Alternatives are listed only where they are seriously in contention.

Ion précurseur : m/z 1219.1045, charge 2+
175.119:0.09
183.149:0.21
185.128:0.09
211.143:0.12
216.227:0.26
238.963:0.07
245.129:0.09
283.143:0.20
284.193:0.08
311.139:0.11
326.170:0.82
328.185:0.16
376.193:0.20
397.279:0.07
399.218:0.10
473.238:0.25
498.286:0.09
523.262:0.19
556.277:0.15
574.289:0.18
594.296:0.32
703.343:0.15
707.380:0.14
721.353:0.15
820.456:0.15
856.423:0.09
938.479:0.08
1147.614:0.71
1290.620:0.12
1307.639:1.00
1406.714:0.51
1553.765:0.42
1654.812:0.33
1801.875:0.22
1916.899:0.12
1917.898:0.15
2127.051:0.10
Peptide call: FYPLDFTFVC[Carbamidomethyl]PTEIIAFSNR
Conf.: 0.99
Formula: C116H165N25O31S
Calculated mass: 2436.1824 Da
Matched intensity: 83%
Organism: Homo sapiens
Peptide ends: one end was not made by the enzyme
Residues the ladder does not order: F1-Y2, P3-L4, P11-E13, S18-N19
Peaks accounted for:
- y1, 175.119
- int. PL-CO, 183.149
- int. IA, 185.128
- int. PL, 211.143
- a2, 283.143
- b2, 311.139
- int. PLD, 326.170
- y3, 376.193
- int. PLDF, 473.238
- y4, 523.262
- int. PLDFT, 574.289
- y5, 594.296
- y6, 707.380
- int. PLDFTF, 721.353
- y7, 820.456
- y10, 1147.614
- y11-NH3, 1290.620
- y11, 1307.639
- y12, 1406.714
- y13, 1553.765
- y14, 1654.812
- y15, 1801.875
- y16, 1916.899
- y16 isotope, 1917.898
- y18, 2127.051

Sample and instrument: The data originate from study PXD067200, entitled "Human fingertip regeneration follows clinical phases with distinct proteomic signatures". The sample was obtained from Homo sapiens. Experimental condition: material: wound fluid; clinical group: fingertip amputation wound; treatment: silicone finger cap. Proteins were cut into peptides with trypsin. Source instrument: Q Exactive HF.